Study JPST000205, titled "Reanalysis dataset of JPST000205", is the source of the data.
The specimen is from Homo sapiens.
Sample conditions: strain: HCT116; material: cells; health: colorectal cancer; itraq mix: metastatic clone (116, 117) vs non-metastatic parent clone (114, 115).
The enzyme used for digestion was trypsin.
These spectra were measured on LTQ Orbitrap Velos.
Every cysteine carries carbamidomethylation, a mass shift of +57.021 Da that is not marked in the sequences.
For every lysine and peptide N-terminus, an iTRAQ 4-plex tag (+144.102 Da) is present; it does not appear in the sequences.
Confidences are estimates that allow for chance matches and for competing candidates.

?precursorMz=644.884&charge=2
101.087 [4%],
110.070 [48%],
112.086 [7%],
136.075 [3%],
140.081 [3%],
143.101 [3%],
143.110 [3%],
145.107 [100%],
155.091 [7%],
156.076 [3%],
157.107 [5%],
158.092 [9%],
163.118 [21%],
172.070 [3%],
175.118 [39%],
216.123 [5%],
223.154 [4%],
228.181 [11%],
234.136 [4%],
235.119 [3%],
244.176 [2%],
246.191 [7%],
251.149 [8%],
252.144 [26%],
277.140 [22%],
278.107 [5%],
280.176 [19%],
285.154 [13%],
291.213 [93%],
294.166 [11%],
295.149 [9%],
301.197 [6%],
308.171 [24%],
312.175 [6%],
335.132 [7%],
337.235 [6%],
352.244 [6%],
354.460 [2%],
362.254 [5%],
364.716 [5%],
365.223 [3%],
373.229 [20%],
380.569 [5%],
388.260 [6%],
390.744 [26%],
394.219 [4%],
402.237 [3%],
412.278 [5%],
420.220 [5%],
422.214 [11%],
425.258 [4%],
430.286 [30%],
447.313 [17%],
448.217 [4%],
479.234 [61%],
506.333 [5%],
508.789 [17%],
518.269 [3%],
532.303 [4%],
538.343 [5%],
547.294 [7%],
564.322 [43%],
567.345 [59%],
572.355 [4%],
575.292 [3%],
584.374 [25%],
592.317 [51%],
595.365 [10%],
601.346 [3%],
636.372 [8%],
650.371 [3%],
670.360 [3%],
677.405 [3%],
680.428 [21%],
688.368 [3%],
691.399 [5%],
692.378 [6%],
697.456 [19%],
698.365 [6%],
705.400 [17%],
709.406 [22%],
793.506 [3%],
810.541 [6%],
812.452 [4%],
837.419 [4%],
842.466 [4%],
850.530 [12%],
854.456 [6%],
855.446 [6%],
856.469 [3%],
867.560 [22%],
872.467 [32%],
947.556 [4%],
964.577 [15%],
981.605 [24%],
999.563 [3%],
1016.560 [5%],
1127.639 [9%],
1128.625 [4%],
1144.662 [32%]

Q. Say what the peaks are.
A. 110.070 Imm-H | 112.086 Imm-R-17 | 136.075 Imm-Y | 145.107 tag ion | 172.070 int. NG | 223.154 int. IH-28 | 251.149 int. IH | 280.176 a1 | 285.154 int. NGL | 291.213 y1 | 294.166 int. HR | 308.171 b1 | 394.219 a2 | 422.214 b2 | 430.286 y2-17 | 447.313 y2 | 479.234 b3 | 564.322 a4 | 567.345 y3-17 | 575.292 b4-17 | 584.374 y3 | 592.317 b4 | 636.372 precursor-17^2+ | 677.405 a5 | 680.428 y4-17 | 697.456 y4 | 705.400 b5 | 793.506 y5-17 | 810.541 y5 | 842.466 b6 | 850.530 y6-17 | 867.560 y6 | 964.577 y7-17 | 981.605 y7

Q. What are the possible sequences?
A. YNGLIHRK [very strong, 99%]

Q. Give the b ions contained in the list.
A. b1, b2, b3, b4, b5 and b6.

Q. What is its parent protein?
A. Large ribosomal subunit protein eL28 (RPL28, P46779), residues 40 to 47.